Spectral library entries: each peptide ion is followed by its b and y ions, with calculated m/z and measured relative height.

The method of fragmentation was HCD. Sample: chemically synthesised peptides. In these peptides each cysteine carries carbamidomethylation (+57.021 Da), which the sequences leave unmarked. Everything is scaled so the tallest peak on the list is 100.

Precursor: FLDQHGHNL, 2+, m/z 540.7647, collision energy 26
246.145:22.0 "y2"; 261.160:33.0 "b2"; 376.187:15.0 "b3"; 383.204:5.0 "y3"; 410.688:38.0 "y7²⁺"; 418.196:11.0 "b7²⁺"; 440.225:21.0 "y4"; 467.230:36.0 "y8²⁺"; 475.217:60.0 "b8²⁺"; 577.284:24.0 "y5";
641.304:7.0 "b5"; 705.343:12.0 "y6"; 820.370:100.0 "y7"; 835.385:26.0 "b7"; 933.454:13.0 "y8"

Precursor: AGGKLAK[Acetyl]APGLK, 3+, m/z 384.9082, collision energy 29
129.066:13.0 "b2"; 147.113:18.0 "y1"; 207.639:13.0 "y4²⁺"; 260.197:9.0 "y2"; 314.182:10.0 "b4"; 317.218:16.0 "y3"; 334.708:5.0 "b7²⁺"; 363.729:1.0 "y7²⁺"; 414.271:100.0 "y4"; 420.271:1.0 "y8²⁺";
427.266:17.0 "b5"; 484.319:12.0 "y9²⁺"; 485.308:32.0 "y5"; 498.303:18.0 "b6"; 512.829:10.0 "y10²⁺"; 541.340:37.0 "y11²⁺"; 655.414:22.0 "y6"; 668.409:20.0 "b7"; 726.451:58.0 "y7"; 739.446:3.0 "b8";
839.535:43.0 "y8"

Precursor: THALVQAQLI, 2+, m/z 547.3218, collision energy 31
132.102:38.0 "y1"; 239.114:19.0 "b2"; 245.186:72.0 "y2"; 310.151:28.0 "b3"; 325.685:37.0 "b6²⁺"; 361.203:42.0 "b7²⁺"; 423.235:44.0 "b4"; 425.233:10.0 "b8²⁺"; 481.775:8.0 "b9²⁺"; 522.303:75.0 "b5";
650.362:100.0 "b6"; 721.399:67.0 "b7"; 849.458:98.0 "b8"; 962.542:12.0 "b9"

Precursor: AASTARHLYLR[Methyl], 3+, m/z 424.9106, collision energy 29
143.081:10.0 "b2"; 189.135:7.0 "y1"; 230.114:1.0 "b3"; 302.219:2.0 "y2"; 436.267:1.0 "y6²⁺"; 465.282:7.0 "y3"; 471.785:8.0 "y7²⁺"; 522.309:17.0 "y8²⁺"; 542.799:5.0 "b10²⁺"; 558.299:1.0 "b6";
565.825:100.0 "y9²⁺"; 578.366:3.0 "y4"; 601.344:38.0 "y10²⁺"; 695.358:2.0 "b7"; 715.425:4.0 "y5"

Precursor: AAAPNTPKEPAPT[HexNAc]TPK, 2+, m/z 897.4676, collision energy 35
143.081:20.0 "b2"; 147.113:15.0 "y1"; 214.119:6.0 "b3"; 244.166:100.0 "y2"; 345.213:15.0 "y3"; 526.262:5.0 "b6"; 649.340:6.0 "y4"; 880.452:23.0 "b9"; 1048.542:33.0 "b11"

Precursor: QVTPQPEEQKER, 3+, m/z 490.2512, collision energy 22
228.134:12.5 "b2"; 458.230:62.5 "y7²⁺"; 570.786:100.0 "y9²⁺"; 621.310:62.5 "y10²⁺"; 915.453:8.3 "y7"

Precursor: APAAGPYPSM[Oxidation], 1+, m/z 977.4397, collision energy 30
166.053:5.0 "y1"; 169.097:2.0 "b2"; 240.134:7.0 "b3"; 253.085:5.0 "y2"; 311.171:7.0 "b4"; 350.138:100.0 "y3"; 368.193:12.0 "b5"; 465.246:5.0 "b6"; 513.201:8.0 "y4"; 610.254:22.0 "y5";
628.309:48.0 "b7"; 667.276:22.0 "y6"; 725.362:3.0 "b8"; 738.313:11.0 "y7"; 812.394:5.0 "b9"; 906.403:6.0 "y9"

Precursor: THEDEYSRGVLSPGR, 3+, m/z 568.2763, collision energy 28
175.119:2.0 "y1"; 239.114:28.0 "b2"; 329.193:1.0 "y3"; 368.156:6.0 "b3"; 416.225:2.0 "y4"; 483.183:2.0 "b4"; 529.309:3.0 "y5"; 546.301:5.0 "y10²⁺"; 587.760:2.0 "b10²⁺"; 610.823:9.0 "y11²⁺";
612.226:1.0 "b5"; 644.302:2.0 "b11²⁺"; 668.336:25.0 "y12²⁺"; 685.399:2.0 "y7"; 687.818:2.0 "b12²⁺"; 732.857:100.0 "y13²⁺"; 801.387:2.0 "y14²⁺"

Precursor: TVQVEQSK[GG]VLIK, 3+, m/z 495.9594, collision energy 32
147.113:100.0 "y1"; 201.123:98.0 "b2"; 260.197:66.0 "y2"; 329.182:40.0 "b3"; 357.747:2.0 "y5²⁺"; 373.281:57.0 "y3"; 401.263:6.0 "y6²⁺"; 428.250:18.0 "b4"; 465.293:6.0 "y7²⁺"; 472.349:50.0 "y4";
529.814:7.0 "y8²⁺"; 557.293:11.0 "b5"; 579.348:10.0 "y9²⁺"; 643.377:5.0 "y10²⁺"; 670.383:4.0 "b11²⁺"; 685.352:2.0 "b6"; 692.912:2.0 "y11²⁺"; 714.487:25.0 "y5"; 772.384:2.0 "b7"; 801.519:65.0 "y6";
929.578:31.0 "y7"; 1058.620:50.0 "y8"; 1157.689:10.0 "y9"

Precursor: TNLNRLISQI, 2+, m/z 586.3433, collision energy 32
132.102:24.0 "y1"; 216.098:100.0 "b2"; 260.160:10.0 "y2"; 300.167:3.0 "b5²⁺"; 329.182:9.0 "b3"; 347.193:16.0 "y3"; 356.709:7.0 "b6²⁺"; 413.251:5.0 "b7²⁺"; 456.767:3.0 "b8²⁺"; 599.326:22.0 "b5";
712.410:53.0 "b6"; 729.462:6.0 "y6"; 825.494:92.0 "b7"; 843.505:33.0 "y7"; 912.526:33.0 "b8"; 956.589:33.0 "y8"; 1040.585:19.0 "b9"; 1070.632:4.0 "y9"

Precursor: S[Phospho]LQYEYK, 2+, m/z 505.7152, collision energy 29
147.113:31.0 "y1"; 310.176:51.0 "y2"; 365.674:7.0 "y5²⁺"; 409.148:4.0 "b3"; 422.216:3.0 "y6²⁺"; 439.219:14.0 "y3"; 602.282:100.0 "y4"; 730.341:73.0 "y5"; 843.425:20.0 "y6"